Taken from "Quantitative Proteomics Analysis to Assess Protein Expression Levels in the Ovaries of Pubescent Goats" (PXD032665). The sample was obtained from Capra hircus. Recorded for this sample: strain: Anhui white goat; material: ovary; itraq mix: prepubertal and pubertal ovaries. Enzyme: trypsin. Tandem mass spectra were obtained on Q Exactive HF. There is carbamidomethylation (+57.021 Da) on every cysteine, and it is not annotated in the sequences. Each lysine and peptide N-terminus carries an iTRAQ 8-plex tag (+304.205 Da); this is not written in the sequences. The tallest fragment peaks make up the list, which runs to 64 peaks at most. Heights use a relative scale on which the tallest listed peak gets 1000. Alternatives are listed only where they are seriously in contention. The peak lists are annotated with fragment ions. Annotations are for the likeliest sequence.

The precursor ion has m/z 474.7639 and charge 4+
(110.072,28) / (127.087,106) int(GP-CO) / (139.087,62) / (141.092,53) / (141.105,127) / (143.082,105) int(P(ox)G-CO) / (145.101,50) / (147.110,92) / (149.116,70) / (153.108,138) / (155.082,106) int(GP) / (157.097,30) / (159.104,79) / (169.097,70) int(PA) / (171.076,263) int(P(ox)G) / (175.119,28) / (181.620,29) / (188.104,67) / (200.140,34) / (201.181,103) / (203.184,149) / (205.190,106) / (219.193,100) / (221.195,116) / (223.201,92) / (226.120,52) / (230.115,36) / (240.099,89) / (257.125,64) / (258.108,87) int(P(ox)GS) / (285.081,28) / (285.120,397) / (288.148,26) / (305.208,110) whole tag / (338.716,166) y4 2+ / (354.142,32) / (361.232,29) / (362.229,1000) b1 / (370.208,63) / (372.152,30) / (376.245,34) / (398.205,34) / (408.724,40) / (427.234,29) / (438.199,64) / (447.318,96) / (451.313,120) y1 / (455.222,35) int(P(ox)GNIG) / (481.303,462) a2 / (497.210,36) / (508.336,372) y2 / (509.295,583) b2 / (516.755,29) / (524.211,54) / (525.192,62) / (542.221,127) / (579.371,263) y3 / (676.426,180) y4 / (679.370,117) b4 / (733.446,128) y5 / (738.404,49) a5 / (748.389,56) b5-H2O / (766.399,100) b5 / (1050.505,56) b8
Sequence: GFP(ox)GSP(ox)GNIGPAGK
How sure: leaning
Neutral mass: 1895.026 Da